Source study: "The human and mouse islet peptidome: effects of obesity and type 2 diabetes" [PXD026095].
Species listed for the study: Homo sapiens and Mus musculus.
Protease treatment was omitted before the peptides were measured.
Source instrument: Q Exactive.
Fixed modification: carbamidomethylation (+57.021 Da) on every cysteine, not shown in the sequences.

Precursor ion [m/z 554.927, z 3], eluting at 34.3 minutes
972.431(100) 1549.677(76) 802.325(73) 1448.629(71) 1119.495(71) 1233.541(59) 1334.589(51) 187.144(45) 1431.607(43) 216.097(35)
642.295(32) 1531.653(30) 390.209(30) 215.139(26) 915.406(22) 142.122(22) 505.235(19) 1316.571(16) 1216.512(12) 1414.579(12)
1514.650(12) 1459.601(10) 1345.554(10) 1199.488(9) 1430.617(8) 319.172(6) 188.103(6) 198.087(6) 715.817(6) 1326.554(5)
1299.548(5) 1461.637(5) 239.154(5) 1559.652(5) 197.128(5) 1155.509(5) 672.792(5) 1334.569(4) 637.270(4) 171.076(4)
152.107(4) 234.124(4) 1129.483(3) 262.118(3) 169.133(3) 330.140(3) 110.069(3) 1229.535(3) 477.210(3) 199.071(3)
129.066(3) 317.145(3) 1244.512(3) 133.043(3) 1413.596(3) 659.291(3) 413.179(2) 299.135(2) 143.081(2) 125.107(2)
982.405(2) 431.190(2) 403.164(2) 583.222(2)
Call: ITNTNFGICHDAGRS - 99%
Modified residues: only the fixed ones
Formula: C68H107N23O24S
Calculated monoisotopic mass: 1661.7580 Da
Explained intensity: 82%
From protein: Colipase (CLPS, P04118)
Position in protein: 96-110
Organism: Homo sapiens
Fragment annotation:
319.172 y3 +GRS
390.209 y4 +A
505.235 y5 +D
642.295 y6 +H
802.325 y7 +C
915.406 y8 +I
972.431 y9 +G
1119.495 y10 +F
1233.541 y11 +N
1334.589 y12 +T
1448.629 y13 +N
1549.677 y14 +T
215.139 b2 +IT
1216.512 y11-NH3
1316.571 y12-H2O
659.291 y12-NH3^2
1430.617 y13-H2O
1431.607 y13-NH3
715.817 y13-H2O^2
197.128 b2-H2O
187.144 a2
129.066 int. AG
188.103 int. TN-CO
198.087 int. TN-H2O
216.097 int. TN
234.124 int. NF-CO
262.118 int. NF
299.135 int. TNT-H2O
317.145 int. TNT
330.140 int. NTN
431.190 int. TNTN
477.210 int. NTNF
110.069 immonium H
133.043 immonium C(cam)